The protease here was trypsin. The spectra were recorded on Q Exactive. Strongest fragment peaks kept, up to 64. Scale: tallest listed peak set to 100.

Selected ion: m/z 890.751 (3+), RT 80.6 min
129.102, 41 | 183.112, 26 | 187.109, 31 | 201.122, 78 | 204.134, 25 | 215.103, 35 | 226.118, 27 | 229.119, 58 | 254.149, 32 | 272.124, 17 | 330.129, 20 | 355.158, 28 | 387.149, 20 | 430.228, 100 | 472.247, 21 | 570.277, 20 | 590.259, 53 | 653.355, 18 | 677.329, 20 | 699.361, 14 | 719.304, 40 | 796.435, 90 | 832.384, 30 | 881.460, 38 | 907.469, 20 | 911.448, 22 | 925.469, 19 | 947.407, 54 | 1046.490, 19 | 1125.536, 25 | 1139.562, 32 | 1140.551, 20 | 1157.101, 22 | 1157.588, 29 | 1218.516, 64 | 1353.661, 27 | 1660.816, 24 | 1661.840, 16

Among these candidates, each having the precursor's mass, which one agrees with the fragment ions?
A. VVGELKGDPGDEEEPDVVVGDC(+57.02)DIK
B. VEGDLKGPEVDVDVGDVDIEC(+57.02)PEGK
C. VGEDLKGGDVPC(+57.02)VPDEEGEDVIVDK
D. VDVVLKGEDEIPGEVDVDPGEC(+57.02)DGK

The answer is B, VEGDLKGPEVDVDVGDVDIEC(+57.02)PEGK. b and y ions that find a matching peak: 0 for A, 16 for B, 1 for C and 2 for D.

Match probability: 0.99
Explained peaks:
ion	m/z
y1-H2O	129.102
y2-NH3	187.109
a2	201.122
y2	204.134
int VD	215.103
b2	229.119
int DVG	272.124
int DVD	330.129
int DVGD	387.149
y4	430.228
b11(2+)	570.277
y5	590.259
b13(2+)	677.329
b7	699.361
y6	719.304
b8	796.435
y7	832.384
b9-H2O	907.469
b9	925.469
y8	947.407
y9	1046.490
b11	1139.562
y11	1218.516
b13	1353.661